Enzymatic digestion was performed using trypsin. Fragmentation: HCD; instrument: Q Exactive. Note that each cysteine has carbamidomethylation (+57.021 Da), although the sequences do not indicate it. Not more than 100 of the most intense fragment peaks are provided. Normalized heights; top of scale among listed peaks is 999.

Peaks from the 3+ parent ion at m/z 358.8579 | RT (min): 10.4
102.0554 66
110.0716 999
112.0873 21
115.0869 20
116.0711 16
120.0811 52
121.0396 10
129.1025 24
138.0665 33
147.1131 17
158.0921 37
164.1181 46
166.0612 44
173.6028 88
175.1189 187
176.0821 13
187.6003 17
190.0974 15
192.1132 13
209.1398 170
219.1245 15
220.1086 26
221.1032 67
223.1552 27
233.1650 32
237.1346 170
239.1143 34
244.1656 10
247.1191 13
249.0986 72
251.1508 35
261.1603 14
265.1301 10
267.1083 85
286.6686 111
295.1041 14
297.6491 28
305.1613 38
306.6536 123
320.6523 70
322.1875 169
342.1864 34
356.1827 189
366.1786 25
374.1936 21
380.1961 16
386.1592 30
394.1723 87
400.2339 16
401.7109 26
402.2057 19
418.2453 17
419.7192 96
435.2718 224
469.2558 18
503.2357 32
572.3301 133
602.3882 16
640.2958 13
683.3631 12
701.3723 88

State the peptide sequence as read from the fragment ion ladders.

The precursor at m/z 358.8579, charge 3+, has a neutral mass of 1073.552 Da.

y-ion ladder, read starting at the C-terminus, from H2O plus a proton (19.018):
y1 175.1189: +156.1011 = R
y2 322.1875: +147.0686 = F
y3 435.2718: +113.0843 = L/I
y4 572.3301: +137.0583 = H
y5 701.3723: +129.0422 = E
Delta (MH+ - last y): 373.19 = a gap, left open

Reading the b ions from the N-terminus, with a proton (1.007) as the start:
b2 237.1346: +236.1273 = a gap consistent with H + V
b3 374.1936: +137.0590 = H
b4 503.2357: +129.0421 = E
b5 640.2958: +137.0601 = H
Last b ion to whole peptide (MH+, less water): 416.25 = a gap, left open

Together the steps give [gap 236.1273]HEHLFR, with each open stretch written as its mass. L stands for leucine or isoleucine, which have the same mass.

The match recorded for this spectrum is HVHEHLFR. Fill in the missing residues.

236.1273 = HV (calculated 236.127)
The whole peptide comes to 1073.552 Da, against 1073.552 measured.

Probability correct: 99%
Annotated peaks: 102.06 = imm E, 110.07 = imm H, 112.09 = imm R-17, 120.08 = imm F, 158.09 = y1-17, 175.12 = y1, 187.60 = b3^2, 209.14 = a2, 219.12 = b2-18, 223.16 = internal-HL-28, 233.17 = internal-LF-28, 237.13 = b2, 239.11 = internal-HE-28, 249.10 = internal-HE-18, 251.15 = internal-HL, 261.16 = internal-LF, 267.11 = internal-HE, 286.67 = y4^2, 305.16 = y2-17, 320.65 = b5^2, 322.19 = y2, 342.19 = y5-18^2, 356.18 = b3-18, 366.18 = internal-VHE, 374.19 = b3, 418.25 = y3-17, 419.72 = y6^2, 435.27 = y3, 469.26 = y7^2, 503.24 = b4, 572.33 = y4, 640.30 = b5, 683.36 = y5-18, 701.37 = y5